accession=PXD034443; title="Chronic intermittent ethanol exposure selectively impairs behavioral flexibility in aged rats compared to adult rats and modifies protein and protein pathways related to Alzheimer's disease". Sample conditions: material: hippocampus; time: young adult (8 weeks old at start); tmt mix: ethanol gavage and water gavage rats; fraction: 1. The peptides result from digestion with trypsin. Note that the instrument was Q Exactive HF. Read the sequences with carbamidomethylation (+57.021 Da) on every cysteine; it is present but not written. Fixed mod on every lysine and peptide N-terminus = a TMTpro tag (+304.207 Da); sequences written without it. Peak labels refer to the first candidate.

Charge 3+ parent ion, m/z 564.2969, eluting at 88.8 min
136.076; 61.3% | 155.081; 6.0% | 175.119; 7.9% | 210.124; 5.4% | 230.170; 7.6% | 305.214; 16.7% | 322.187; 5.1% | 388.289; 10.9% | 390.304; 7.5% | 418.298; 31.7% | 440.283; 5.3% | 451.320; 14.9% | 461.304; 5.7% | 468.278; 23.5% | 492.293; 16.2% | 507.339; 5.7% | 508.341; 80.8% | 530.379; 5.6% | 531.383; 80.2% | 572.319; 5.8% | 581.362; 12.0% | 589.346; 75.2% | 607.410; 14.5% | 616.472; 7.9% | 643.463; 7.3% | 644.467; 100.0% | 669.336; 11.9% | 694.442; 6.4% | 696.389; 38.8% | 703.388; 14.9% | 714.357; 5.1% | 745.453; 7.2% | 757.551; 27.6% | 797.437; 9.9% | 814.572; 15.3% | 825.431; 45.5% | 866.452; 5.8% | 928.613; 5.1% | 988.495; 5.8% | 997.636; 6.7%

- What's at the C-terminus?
  That is arginine (R).

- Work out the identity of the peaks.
  y(1) at 175.119, y(2) at 322.187, y(4) at 492.293, y(5) at 589.346, y(6) at 703.388, y(7) at 866.452, b(1) at 468.278, b(2) at 581.362, b(3) at 696.389, b(4) at 825.431, b(5) at 988.495, y(5)-NH3 at 572.319, a(1) at 440.283, a(4) at 797.437, immonium Y at 136.076, intact tag at 305.214

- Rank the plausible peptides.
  {"YLDEYNPGIFR": 0.99}

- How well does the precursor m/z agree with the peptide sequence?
  The mass error is +0.1 ppm, as the calculated m/z is 564.2968.

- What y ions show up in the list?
  y1, y2, y4, y5, y6 and y7.

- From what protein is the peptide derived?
  Dmx-like 2 (Dmxl2, F1M3W5), residues 526 to 536; number of other genes with the same peptide: 1.